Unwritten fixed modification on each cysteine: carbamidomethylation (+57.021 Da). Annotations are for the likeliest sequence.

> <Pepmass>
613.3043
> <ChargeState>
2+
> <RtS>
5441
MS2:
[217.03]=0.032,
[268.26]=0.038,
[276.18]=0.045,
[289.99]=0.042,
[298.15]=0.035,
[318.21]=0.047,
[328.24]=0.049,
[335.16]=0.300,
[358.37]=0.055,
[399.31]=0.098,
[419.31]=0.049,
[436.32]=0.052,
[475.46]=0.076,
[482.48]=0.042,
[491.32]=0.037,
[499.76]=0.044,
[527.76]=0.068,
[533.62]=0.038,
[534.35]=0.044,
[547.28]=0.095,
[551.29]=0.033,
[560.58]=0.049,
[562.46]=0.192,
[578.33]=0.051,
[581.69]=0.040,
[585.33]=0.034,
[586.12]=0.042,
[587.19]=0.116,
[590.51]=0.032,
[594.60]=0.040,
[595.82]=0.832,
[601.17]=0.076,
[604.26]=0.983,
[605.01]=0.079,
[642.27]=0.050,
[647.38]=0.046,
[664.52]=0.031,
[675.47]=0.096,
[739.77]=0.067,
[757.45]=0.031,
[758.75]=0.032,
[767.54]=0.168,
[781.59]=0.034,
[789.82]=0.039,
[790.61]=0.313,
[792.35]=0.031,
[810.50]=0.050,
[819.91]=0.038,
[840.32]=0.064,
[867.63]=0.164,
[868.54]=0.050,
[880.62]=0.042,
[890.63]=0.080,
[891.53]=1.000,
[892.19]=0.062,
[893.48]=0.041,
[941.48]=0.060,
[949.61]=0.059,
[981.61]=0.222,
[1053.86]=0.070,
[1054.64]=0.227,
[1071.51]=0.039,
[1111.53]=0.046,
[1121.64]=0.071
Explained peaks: y2 +LK[Label:13C(6)15N(2)] = 268.26; y3 +M = 399.31; y4 +Y = 562.46; y5 +I = 675.47; y6 +D = 790.61; y7 +T = 891.53; y8 +Y = 1054.64; y9 +G = 1111.53; b3 +NGY = 335.16; b4 +T = 436.32; b5 +D = 551.29; b9 = 1071.51; y9-H2O++ = 547.28; b3-NH3 = 318.21; b4-NH3 = 419.31; b5-NH3 = 534.35; b6-NH3 = 647.38; b8-NH3 = 941.48; parent-H2O++ = 604.26
Peptide call: NGYTDIYMLK[Label:13C(6)15N(2)] [99%]
Formula: C49[13C]6H84N10[15N]2O17S | Monoisotopic mass: 1224.5940 Da | Precursor mass error: +0.0 ppm | Intensity explained: 52% | Cleavages seen: 9 of 9 | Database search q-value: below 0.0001 | Taxon: Staphylococcus aureus

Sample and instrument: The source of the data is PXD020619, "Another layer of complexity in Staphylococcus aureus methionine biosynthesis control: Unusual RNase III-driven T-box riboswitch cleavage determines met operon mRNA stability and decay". Source species: Staphylococcus aureus subsp. aureus str. Newman. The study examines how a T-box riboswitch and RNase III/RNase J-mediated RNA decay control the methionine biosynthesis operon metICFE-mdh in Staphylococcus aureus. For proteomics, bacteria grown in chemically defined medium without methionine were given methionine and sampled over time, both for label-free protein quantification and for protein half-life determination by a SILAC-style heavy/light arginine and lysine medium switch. The proteins were cleaved with trypsin. Fragmented by CID. Fragment masses are of low resolution, good to about 0.5 m/z.